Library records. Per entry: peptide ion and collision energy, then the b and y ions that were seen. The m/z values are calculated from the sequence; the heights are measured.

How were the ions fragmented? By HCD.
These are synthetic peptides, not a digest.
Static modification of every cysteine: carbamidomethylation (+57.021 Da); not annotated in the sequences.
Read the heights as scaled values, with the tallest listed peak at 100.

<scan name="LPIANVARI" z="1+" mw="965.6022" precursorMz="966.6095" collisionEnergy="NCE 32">
<productMz>853.5254 608.3766 835.5148 509.3082 211.1441 395.2653 679.4138 324.2282 458.3085 359.2401 643.3886 572.3515</productMz>
<ab>100 11 11 11 8 5 5 3 2 2 2 2</ab>
<assignment>"y8" "b6" "b8" "b5" "b2" "b4" "b7" "b3" "y4" "y3" "y6" "y5"</assignment>
</scan>

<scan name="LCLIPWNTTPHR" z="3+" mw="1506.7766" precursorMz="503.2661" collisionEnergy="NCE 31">
<productMz>274.1220 504.7541 409.2306 387.2061 725.3689 611.3260 1008.5010 510.2783 175.1190 911.4482 500.2901 561.2961 597.3429 205.1190 312.1779 456.2278 783.4222 255.6428 306.1666 1121.5851 363.1881 897.4651</productMz>
<ab>100 97 83 74 69 49 47 28 23 22 16 12 9 8 5 5 4 2 1 1 1 1</ab>
<assignment>"b2" "y8 2+" "y3" "b3" "y6" "y5" "y8" "y4" "y1" "y7" "b4" "y9 2+" "b5" "y3 2+" "y2" "y7 2+" "b6" "y4 2+" "y5 2+" "y9" "y6 2+" "b7"</assignment>
</scan>

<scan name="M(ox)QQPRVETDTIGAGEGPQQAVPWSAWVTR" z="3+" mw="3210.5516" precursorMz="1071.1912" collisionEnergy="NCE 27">
<productMz>1002.5156 1101.5840 1172.6211 1315.6311 1055.9948 719.3835 1105.5289 1629.7537 501.7614 1020.4762 1300.6797 561.3143 885.4247 175.1190 276.1666 1443.6897 1686.7751 375.2350 750.8592 1005.5132 763.3992 686.8299 632.3515 276.1013 1525.7910 1202.5470 722.3484 956.4469 791.9099 756.3821 404.1598 658.3192 892.4176</productMz>
<ab>100 17 11 9 9 8 7 6 6 6 5 5 5 5 5 5 4 4 4 4 4 4 4 4 3 3 3 3 3 3 3 2 2</ab>
<assignment>"y8" "y9" "y10" "b11" "b20 2+" "y6" "b21 2+" "b15" "y8 2+" "b19 2+" "y11" "y4" "b7" "y1" "y2" "b13" "b16" "y3" "b14 2+" "y19 2+" "y13 2+" "b12 2+" "y5" "b2" "y13" "b10" "b13 2+" "b18 2+" "y14 2+" "b6" "b3" "b11 2+" "b17 2+"</assignment>
</scan>

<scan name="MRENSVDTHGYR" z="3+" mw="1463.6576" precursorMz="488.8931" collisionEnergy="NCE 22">
<productMz>317.1588 832.3618 395.2037 748.3373 266.6350 535.7378 532.2626 618.2664 374.6723 633.3104 933.4095 416.6845 717.3348 467.2084 309.6368 424.2065 564.2485 359.1711 417.1915 589.2653 467.7225 645.7802 667.3158 338.1823 524.7440 175.1190 531.2344 288.1489</productMz>
<ab>100 46 29 23 19 18 17 17 11 9 8 7 6 6 5 3 3 3 3 3 3 2 2 2 1 1 1 1</ab>
<assignment>"y5 2+" "b7" "y3" "y6" "y4 2+" "b9 2+" "y4" "b5" "y6 2+" "y5" "b8" "b7 2+" "b6" "b8 2+" "b5 2+" "y7 2+" "b10 2+" "b6 2+" "b3" "y10 2+" "y8 2+" "b11 2+" "y11 2+" "y2" "y9 2+" "y1" "b4" "b2"</assignment>
</scan>

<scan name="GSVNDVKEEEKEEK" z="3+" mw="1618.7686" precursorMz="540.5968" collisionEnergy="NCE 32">
<productMz>688.8306 738.3648 631.8091 574.2957 145.0608 920.4207 147.1128 524.7615 276.1554 533.2930 1048.5157 791.3781 662.3356 331.6714 267.1501</productMz>
<ab>100 32 26 24 15 13 11 11 10 7 7 5 5 3 3</ab>
<assignment>"y11 2+" "y12 2+" "y10 2+" "y9 2+" "b2" "y7" "y1" "y8 2+" "y2" "y4" "y8" "y6" "y5" "y5 2+" "y4 2+"</assignment>
</scan>

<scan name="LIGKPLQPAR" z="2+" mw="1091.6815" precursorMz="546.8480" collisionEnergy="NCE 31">
<productMz>681.4042 866.5207 433.7640 490.3060 227.1754 341.2057 343.2088 175.1190 584.3515 405.2532 471.2674 284.1969 809.4992 246.1561 412.2918</productMz>
<ab>100 34 11 9 9 7 6 4 4 4 3 2 2 2 1</ab>
<assignment>"y6" "y8" "y8 2+" "y9 2+" "b2" "y6 2+" "y3" "y1" "y5" "y7 2+" "y4" "b3" "y7" "y2" "b4"</assignment>
</scan>

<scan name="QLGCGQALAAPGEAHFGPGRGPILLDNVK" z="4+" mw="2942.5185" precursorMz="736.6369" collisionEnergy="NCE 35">
<productMz>658.6901 987.5314 147.1128 360.2242 299.1714 741.9250 242.1499 668.3908 682.3691 1058.5685 1023.0500 715.3192 810.4545 845.9730 939.0051 246.1812 475.2511 516.2235 1335.7743 588.3351 540.6387 901.4659 644.2820 701.4192 1115.1106 1482.8428 910.4943 828.4033 1150.6292 639.8801 706.0481 968.5775 1278.7528 564.3177 743.7428 899.4404 607.3320 1243.1692</productMz>
<ab>100 77 33 28 28 22 21 19 18 18 18 17 15 13 12 12 11 11 8 7 7 6 6 6 6 6 5 5 5 4 4 4 3 3 3 2 2 2</ab>
<assignment>"y19 3+" "y19 2+" "y1" "y3" "b3" "y14 2+" "b2" "y13 2+" "y20 3+" "y21 2+" "y20 2+" "b7" "y15 2+" "y16 2+" "y18 2+" "y2" "y4" "b5" "y13" "y5" "y15 3+" "y27 3+" "b6" "y6" "y22 2+" "y14" "y17 2+" "b8" "y23 2+" "y12 2+" "y21 3+" "y9" "y12" "y16 3+" "y22 3+" "b9" "y17 3+" "y25 2+"</assignment>
</scan>

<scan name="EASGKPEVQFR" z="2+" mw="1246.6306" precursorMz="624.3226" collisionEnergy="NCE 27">
<productMz>775.4097 524.2827 559.8013 1047.5582 549.3143 960.5261 473.2354 452.2560 201.0870 480.7667 450.2459 678.3569 388.2085 345.1405 175.1190 903.5047 288.1190 322.1874 798.3992 699.3308 926.4578 1073.5262 570.2882</productMz>
<ab>100 13 8 5 5 4 4 4 3 3 3 2 2 2 2 2 2 1 1 1 1 1 1</ab>
<assignment>"y6" "y9 2+" "y10 2+" "y9" "y4" "y8" "b5" "y7 2+" "b2" "y8 2+" "y3" "y5" "y6 2+" "b4" "y1" "y7" "b3" "y2" "b8" "b7" "b9" "b10" "b6"</assignment>
</scan>